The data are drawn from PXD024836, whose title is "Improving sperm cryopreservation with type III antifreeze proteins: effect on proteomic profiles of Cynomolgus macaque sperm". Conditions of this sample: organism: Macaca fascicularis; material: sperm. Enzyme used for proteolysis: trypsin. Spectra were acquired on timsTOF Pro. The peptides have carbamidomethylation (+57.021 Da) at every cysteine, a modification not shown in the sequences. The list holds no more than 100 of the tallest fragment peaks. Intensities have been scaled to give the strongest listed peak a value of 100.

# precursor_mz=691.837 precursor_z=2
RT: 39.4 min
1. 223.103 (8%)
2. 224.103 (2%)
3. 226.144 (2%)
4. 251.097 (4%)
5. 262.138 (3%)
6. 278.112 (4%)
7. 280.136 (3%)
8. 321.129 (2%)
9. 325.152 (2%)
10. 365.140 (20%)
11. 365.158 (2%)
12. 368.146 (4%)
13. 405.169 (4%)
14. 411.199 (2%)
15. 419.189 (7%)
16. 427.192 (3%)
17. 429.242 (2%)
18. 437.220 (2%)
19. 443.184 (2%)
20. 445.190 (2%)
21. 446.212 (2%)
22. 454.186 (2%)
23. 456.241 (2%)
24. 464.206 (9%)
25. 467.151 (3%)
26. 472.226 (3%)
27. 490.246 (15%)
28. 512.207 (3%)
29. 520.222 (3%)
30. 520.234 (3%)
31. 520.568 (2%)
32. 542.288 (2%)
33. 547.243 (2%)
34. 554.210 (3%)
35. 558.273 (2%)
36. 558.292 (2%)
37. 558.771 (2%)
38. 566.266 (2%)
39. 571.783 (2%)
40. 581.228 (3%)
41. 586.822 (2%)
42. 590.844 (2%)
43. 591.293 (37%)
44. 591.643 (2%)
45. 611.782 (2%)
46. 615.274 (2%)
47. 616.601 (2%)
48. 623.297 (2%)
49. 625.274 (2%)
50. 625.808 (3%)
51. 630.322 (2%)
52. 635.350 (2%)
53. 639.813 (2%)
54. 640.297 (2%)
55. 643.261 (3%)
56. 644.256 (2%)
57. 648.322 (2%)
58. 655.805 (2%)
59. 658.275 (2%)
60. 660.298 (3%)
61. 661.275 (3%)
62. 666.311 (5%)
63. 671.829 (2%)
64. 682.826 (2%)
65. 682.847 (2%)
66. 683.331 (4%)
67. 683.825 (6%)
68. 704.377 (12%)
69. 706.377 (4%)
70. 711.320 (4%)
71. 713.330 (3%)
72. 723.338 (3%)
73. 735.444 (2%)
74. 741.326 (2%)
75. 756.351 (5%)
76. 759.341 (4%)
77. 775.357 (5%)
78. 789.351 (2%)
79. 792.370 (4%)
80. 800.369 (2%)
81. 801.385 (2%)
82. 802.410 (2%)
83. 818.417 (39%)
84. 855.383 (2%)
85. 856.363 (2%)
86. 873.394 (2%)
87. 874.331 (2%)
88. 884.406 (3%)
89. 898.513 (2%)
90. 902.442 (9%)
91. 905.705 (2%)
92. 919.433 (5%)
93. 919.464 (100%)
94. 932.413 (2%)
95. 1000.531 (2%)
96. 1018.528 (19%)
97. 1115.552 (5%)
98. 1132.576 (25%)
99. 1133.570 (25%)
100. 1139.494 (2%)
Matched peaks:
y4	490.246
y5	591.293
y6	704.377
y7	818.417
y8	919.464
y9	1018.528
y10	1132.576
y11 2+	648.322
b2	251.097
b3	365.140
b4	464.206
y7-NH3	801.385
y8-NH3	902.442
y9-H2O	1000.531
y10-NH3	1115.552
y10-NH3 2+	558.273
y11-NH3 2+	639.813
b5-H2O	547.243
b7-NH3	775.357
a2	223.103
precursor-H2O 2+	682.826
precursor-NH3 2+	683.331
internal YN	278.112
internal LTDD	445.190
y10-NH3 2+ isotope	558.771
y10 isotope	1133.570
Possible peptides:
  SYNVTNLTDDLK	99%
Calculated mass: 1381.6725 Da | Intensity explained: 65% | Bonds covered: 8 of 11 | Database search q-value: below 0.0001 | Stretches of unproven order: D9-K12